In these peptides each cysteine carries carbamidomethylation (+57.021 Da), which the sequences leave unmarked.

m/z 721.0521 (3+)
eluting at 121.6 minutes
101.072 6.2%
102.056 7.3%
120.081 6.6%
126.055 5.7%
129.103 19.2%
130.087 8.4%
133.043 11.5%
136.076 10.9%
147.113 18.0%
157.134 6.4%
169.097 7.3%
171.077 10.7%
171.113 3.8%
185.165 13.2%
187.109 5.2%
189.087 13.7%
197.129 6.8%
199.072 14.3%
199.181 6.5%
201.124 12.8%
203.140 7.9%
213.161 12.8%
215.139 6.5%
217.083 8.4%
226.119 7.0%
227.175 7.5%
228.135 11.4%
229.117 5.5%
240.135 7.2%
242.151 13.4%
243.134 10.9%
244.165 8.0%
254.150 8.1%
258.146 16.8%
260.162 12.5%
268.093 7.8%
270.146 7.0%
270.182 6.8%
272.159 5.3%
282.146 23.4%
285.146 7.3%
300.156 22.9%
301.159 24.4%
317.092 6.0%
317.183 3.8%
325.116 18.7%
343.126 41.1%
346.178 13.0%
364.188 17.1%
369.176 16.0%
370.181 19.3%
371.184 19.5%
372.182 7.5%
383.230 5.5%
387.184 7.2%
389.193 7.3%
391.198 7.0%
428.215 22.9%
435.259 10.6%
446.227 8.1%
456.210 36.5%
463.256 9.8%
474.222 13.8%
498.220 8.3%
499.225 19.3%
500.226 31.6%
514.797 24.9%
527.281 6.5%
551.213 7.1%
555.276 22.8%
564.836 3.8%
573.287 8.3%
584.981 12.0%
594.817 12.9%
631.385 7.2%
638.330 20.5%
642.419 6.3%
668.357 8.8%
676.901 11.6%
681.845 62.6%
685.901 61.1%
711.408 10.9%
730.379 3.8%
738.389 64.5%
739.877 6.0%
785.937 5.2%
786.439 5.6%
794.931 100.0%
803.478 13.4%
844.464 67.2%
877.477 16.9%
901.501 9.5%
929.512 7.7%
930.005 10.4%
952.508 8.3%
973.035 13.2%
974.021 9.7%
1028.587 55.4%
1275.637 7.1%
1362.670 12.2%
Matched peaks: 147.11 [y1 +K], 631.39 [y5], 803.48 [y7 +TA], 1028.59 [y9 +PQ], 514.80 [y9²⁺], 594.82 [y10²⁺ +C], 638.33 [y11²⁺ +S], 681.85 [y12²⁺ +S], 738.39 [y13²⁺ +L], 794.93 [y14²⁺ +L], 844.46 [y15²⁺ +V], 929.51 [y17²⁺ +GL], 973.04 [y18²⁺ +S], 217.08 [b2 +ES], 474.22 [b5 +SGL], 573.29 [b6 +V], 129.10 [y1-H2O], 130.09 [y1-NH3], 258.15 [y2-NH3], 199.07 [b2-H2O], 343.13 [b4-H2O], 456.21 [b5-H2O], 555.28 [b6-H2O], 668.36 [b7-H2O], 102.06 [a1], 189.09 [a2], 446.23 [a5], 171.11 [internal GL], 185.17 [internal LV-CO], 199.18 [internal LL-CO], 201.12 [internal LS], 213.16 [internal LV], 226.12 [internal PQ], 227.18 [internal LL], 242.15 [internal LQ], 270.18 [internal GLV], 101.07 [immonium Q], 133.04 [immonium C(cam)]
Suggested sequence: ESSGLVLLSSCPQTASRLQK
P(correct): 99%
PTMs: only the fixed ones; Calculated mass: 2160.1209 Da; Cleavages seen: 12 of 19; Protein match: Mitochondrial mRNA pseudouridine synthase RPUSD3 (RPUSD3, Q6P087); Protein's organism: Homo sapiens

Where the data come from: Material from Homo sapiens was analysed. The sample: material: colorectal tissue, microdissected cells (FFPE); clinical group: cancer. For digestion, trypsin was used. The method of fragmentation was HCD.